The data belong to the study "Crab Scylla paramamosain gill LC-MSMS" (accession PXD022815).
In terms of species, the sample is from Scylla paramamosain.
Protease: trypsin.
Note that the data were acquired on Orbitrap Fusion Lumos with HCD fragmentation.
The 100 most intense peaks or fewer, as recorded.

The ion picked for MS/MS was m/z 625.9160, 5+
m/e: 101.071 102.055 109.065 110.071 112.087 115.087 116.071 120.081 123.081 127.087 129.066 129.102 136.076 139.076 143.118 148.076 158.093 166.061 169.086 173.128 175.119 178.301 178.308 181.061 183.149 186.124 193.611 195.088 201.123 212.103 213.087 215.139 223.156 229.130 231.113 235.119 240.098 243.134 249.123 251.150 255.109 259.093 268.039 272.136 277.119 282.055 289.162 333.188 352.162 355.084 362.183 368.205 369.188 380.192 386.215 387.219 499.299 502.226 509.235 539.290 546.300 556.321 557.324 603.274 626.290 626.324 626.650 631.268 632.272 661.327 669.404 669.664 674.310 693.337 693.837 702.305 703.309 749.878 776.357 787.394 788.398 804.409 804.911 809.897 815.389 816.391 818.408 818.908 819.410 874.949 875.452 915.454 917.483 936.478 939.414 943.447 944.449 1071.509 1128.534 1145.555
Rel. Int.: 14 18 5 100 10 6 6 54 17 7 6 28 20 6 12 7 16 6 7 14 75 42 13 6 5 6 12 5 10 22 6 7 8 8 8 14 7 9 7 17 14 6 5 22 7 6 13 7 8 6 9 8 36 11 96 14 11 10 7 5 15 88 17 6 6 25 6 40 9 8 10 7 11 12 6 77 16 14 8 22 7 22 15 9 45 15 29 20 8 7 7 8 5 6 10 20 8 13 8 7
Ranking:
1) DRTEEAIQQGKELHIEEFESSLGLPNR (prob. 0.99)
Molecular formula: C133H213N39O48
Theoretical neutral mass: 3124.5425 Da
Precursor mass error: +0.4 ppm
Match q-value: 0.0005
Protein: Tyrosinase copper-binding domain-containing protein (O3P69_015327, A0AAW0T6A2)
Protein positions: 564-590
Taxon: Scylla paramamosain
Observed mass: 3124.544 Da
Residues whose order the peaks leave open: D1-R2, T3-E4, K11-E12, F18-S21
Matched peaks: {"175.119": "y1", "289.162": "y2", "386.215": "y3", "193.611": "y3^2", "499.299": "y4", "556.321": "y5", "669.404": "y6", "272.136": "b2", "502.226": "b4", "631.268": "b5", "702.305": "b6", "815.389": "b7", "943.447": "b8", "1071.509": "b9", "1128.534": "b10", "693.337": "b12^2", "749.878": "b13^2", "818.408": "b14^2", "874.949": "b15^2", "669.664": "b17^3", "158.093": "y1-NH3", "368.205": "y3-H2O", "369.188": "y3-NH3", "539.290": "y5-NH3", "255.109": "b2-NH3", "809.897": "b14-NH3^2", "603.274": "a5", "674.310": "a6", "787.394": "a7", "915.454": "a8", "173.128": "SL-CO internal", "186.124": "GK internal", "201.123": "SL internal", "212.103": "PN internal", "215.139": "EL-CO internal", "223.156": "LH-CO internal", "243.134": "EL internal", "249.123": "EF-CO internal", "251.150": "LH internal", "259.093": "EE internal", "277.119": "EF internal", "362.183": "ELH-H2O internal", "380.192": "ELH internal", "509.235": "HIEE internal", "101.071": "imm Q", "102.055": "imm E", "110.071": "imm H", "112.087": "imm R-NH3", "120.081": "imm F", "387.219": "y3 M+1", "557.324": "y5 M+1", "632.272": "b5 M+1", "693.837": "b12^2 M+1", "703.309": "b6 M+1", "788.398": "a7 M+1", "816.391": "b7 M+1", "818.908": "b14^2 M+1", "819.410": "b14^2 M+2", "875.452": "b15^2 M+1", "944.449": "b8 M+1"}